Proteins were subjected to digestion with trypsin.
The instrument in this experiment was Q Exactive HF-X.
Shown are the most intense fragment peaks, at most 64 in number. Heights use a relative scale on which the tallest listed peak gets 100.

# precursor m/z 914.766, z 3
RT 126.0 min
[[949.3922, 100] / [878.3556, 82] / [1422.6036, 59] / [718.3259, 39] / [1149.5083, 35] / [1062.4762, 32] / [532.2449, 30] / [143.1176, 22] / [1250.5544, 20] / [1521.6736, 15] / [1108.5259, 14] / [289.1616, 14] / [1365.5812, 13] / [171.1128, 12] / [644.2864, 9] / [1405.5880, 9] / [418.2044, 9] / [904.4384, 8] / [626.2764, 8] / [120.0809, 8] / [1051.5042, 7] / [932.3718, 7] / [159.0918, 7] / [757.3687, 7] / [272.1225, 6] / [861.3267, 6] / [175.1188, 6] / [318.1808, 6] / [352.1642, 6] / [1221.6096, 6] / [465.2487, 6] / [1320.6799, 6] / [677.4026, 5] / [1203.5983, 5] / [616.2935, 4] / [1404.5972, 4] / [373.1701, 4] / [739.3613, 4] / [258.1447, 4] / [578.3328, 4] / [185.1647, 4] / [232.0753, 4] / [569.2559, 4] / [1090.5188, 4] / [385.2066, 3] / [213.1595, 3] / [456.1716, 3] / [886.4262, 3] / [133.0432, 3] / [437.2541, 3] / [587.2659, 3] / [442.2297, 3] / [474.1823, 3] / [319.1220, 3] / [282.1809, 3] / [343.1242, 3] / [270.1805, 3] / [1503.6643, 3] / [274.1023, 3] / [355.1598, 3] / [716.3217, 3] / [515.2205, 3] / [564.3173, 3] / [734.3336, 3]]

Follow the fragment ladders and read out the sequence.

The precursor ion (m/z 914.766, charge 3+) has a neutral mass of 2741.276 Da.

y series, read from the C-terminus, beginning at water plus a proton (19.018):
y1 175.1188: +156.1010 = R
y2 289.1616: +114.0428 = N
y3 418.2044: +129.0428 = E
y4 532.2449: +114.0405 = N
y5 718.3259: +186.0810 = W
y6 878.3556: +160.0297 = C(+57.02)
y7 949.3922: +71.0366 = A
y8 1062.4762: +113.0840 = L/I
y9 1149.5083: +87.0321 = S
y10 1250.5544: +101.0461 = T
y11 1365.5812: +115.0268 = D
y12 1422.6036: +57.0224 = G
y13 1521.6736: +99.0700 = V
From the last y ion to the intact peptide (MH+): 1220.61 = an unassigned stretch

b series from the N-terminal end, starting value H+ (1.007):
b2 171.1128: +170.1055 = possibly A + V, or G + L/I (order not shown)
b3 258.1447: +87.0319 = S
b4 373.1701: +115.0254 = D
b(n) 644.2864: +271.1163 = possibly D + R (order not shown)
b(n) 757.3687: +113.0823 = L/I
b(n) 904.4384: +147.0697 = F
b(n) 1051.5042: +147.0658 = F
b(n) 1108.5259: +57.0217 = G
b(n) 1221.6096: +113.0837 = L/I
b(n) 1320.6799: +99.0703 = V

Reading, N- to C-terminus: [gap 170.1055]SD[gap 271.1163]LFFGLVGDTSLAC(+57.02)WNENR (unresolved stretches are given as masses). L stands for leucine or isoleucine, which have the same mass.

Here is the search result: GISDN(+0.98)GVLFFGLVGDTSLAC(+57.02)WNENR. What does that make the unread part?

Gap 170.1055 -> GI (170.106)
Gap 271.1163 -> N(+0.98)GV (271.117)
Whole peptide: calculated 2741.276 Da, measured 2741.276.

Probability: 95%
Peak annotations: y7 949.3922; y6 878.3556; y12 1422.6036; y5 718.3259; y9 1149.5083; y8 1062.4762; y4 532.2449; a2 143.1176; y10 1250.5544; y13 1521.6736; b11 1108.5259; y2 289.1616; y11 1365.5812; b2 171.1128; b7 644.2864; y12-NH3 1405.5880; y3 418.2044; b9 904.4384; b7-H2O 626.2764; imm. F 120.0809; b10 1051.5042; y7-NH3 932.3718; imm. W 159.0918; b8 757.3687; int. N(+0.98)GV 272.1225; y6-NH3 861.3267; y1 175.1188; int. FGL 318.1808; int. FFG 352.1642; b12 1221.6096; int. LFFG 465.2487; b13 1320.6799; b12-H2O 1203.5983; a7 616.2935; y12-H2O 1404.5972; b4 373.1701; b8-H2O 739.3613; b3 258.1447; int. VL-CO 185.1647; int. AC(+57.02) 232.0753; b11-H2O 1090.5188; int. N(+0.98)GVL 385.2066; int. VL 213.1595; b9-H2O 886.4262; imm. C(cam) 133.0432; int. GVL 270.1805; y13-H2O 1503.6643; int. GDT 274.1023; b4-H2O 355.1598; y4-NH3 515.2205